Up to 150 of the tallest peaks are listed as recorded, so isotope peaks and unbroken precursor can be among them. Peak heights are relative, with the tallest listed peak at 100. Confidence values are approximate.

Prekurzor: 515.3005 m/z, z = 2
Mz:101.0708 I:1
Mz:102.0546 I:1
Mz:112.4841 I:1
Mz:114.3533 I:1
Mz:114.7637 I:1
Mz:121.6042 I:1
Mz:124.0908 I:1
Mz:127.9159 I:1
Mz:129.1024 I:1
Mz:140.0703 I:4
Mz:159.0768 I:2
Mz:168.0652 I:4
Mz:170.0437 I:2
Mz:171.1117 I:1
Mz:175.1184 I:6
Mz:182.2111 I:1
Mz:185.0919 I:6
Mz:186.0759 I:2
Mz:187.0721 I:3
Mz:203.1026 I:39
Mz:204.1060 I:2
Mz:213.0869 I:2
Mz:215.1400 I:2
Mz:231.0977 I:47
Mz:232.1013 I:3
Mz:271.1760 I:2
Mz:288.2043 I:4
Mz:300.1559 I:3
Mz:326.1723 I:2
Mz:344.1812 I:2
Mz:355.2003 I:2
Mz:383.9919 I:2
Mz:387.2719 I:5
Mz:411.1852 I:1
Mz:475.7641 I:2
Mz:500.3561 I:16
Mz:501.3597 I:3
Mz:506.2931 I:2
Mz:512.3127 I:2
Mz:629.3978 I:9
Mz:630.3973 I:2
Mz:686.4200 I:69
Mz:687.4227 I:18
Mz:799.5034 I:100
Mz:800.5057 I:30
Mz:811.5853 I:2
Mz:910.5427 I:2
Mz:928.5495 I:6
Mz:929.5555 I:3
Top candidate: TQ(deam)LGELVIR
Match probability: 99%
Modifications: deamidation on Q2; Precursor mass error: -0.2 ppm; Cleavages seen: 8 of 8; Source protein: Prolyl tripeptidyl peptidase (ptpA2, A0A0D8FVB9); Location: 339-347; Protein's organism: Ferrimicrobium acidiphilum
Fragment matches: y1 175.12 | y2 288.20 | y3 387.27 | y4 500.36 | y5 629.40 | y6 686.42 | y7 799.50 | y8 928.55 | b2 231.10 | b3 344.18 | y2-NH3 271.18 | y8-H2O 910.54 | b2-H2O 213.09 | b3-H2O 326.17 | a2 203.10 | prec-H2O++ 506.29 | internal GE-CO 159.08 | internal LG 171.11 | internal GE 187.07 | internal Q(deam)LG 300.16 | imm(E) 102.05 | a2 iso1 204.11 | b2 iso1 232.10 | y4 iso1 501.36 | y5 iso1 630.40 | y6 iso1 687.42 | y7 iso1 800.51 | y8 iso1 929.56

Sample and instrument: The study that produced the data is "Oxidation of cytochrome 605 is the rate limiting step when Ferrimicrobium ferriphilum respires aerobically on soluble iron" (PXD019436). The sample was taken from Ferrimicrobium acidiphilum DSM 19497. Conditions of this sample: strain: DSM 19497; material: cells. Protease: trypsin. Measured on Orbitrap Fusion (HCD).